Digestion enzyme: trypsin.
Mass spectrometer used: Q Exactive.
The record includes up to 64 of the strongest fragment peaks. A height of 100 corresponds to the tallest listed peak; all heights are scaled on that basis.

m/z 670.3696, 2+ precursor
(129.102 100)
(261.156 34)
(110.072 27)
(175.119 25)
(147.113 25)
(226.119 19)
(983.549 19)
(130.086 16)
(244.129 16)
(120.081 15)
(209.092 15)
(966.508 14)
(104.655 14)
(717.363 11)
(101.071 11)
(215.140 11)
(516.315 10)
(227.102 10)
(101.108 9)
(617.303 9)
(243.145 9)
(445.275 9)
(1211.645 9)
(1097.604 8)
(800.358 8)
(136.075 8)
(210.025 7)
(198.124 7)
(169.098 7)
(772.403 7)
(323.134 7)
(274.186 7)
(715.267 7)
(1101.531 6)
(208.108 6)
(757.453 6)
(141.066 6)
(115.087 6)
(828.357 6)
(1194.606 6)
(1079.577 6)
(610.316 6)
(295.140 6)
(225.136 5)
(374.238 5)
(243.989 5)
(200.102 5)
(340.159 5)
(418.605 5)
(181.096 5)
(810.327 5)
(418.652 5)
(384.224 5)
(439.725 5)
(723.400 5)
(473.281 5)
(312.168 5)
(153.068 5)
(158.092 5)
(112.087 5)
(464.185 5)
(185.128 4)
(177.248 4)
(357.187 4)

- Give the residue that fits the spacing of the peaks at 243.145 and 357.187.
  Here the gap is 114.042, a match for asparagine (N) with its residue mass of 114.043.

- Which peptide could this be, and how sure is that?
  KNNPELQAAINK, probability 0.99

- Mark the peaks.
  129.102 y1-H2O
261.156 y2
147.113 y1
226.119 b2-NH3
983.549 y9
130.086 y1-NH3
244.129 y2-NH3
966.508 b9
101.071 imm(Q)
516.315 y5
101.108 a1
243.145 b2
445.275 y4
1211.645 y11
1097.604 y10
757.453 y7
1194.606 y11-NH3
1079.577 b10
610.316 int(PELQAA)
225.136 b2-H2O
374.238 y3
340.159 b3-NH3
384.224 int(LQAA)
439.725 b8-NH3^2
357.187 b3

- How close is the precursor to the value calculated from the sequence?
  Calculated m/z 670.3701 implies an error of -0.7 ppm.

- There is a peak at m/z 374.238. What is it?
  m/z 374.238 corresponds to y3, i.e. the last 3 residues (INK), charge 1+.